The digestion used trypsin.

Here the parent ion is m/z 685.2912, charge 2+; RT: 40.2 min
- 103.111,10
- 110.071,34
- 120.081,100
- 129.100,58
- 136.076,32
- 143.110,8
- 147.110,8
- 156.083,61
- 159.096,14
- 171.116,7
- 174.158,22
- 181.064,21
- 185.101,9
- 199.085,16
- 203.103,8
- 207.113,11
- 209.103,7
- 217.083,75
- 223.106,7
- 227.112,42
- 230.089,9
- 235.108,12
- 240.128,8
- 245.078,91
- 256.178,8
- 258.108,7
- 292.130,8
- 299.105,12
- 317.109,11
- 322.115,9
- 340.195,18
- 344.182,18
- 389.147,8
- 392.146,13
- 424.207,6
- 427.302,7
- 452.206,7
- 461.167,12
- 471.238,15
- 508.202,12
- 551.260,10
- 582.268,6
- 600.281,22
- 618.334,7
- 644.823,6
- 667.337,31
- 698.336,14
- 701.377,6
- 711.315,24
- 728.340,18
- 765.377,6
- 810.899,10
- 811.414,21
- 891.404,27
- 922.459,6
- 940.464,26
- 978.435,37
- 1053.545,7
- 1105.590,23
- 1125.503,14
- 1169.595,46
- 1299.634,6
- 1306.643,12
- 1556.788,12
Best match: DEFSYQEMIAH 0.99
Mods: none
Calculated monoisotopic mass: 1368.5656 Da
Intensity explained: 52%
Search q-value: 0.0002
Precursor neutral mass: 1368.568 Da
Peptide ends: one end was not made by the enzyme
Stretches of unproven order: D1-E2, A10-H11
Fragment ions: 120.081 -> immonium F; 245.078 -> b2; 217.083 -> a2; 227.112 -> y2; 978.435 -> y8; 110.071 -> immonium H; 136.076 -> immonium Y; 891.404 -> y7; 711.315 -> y6-NH3; 600.281 -> y5; 340.195 -> y3; 728.340 -> y6; 471.238 -> y4; 1125.503 -> y9; 392.146 -> b3; 235.108 -> int. FS; 461.167 -> b4-H2O; 508.202 -> int. SYQE; 207.113 -> int. FS-CO; 389.147 -> int. QEM; 292.130 -> int. YQ; 258.108 -> int. QE; 209.103 -> y2-H2O; 582.268 -> y5-H2O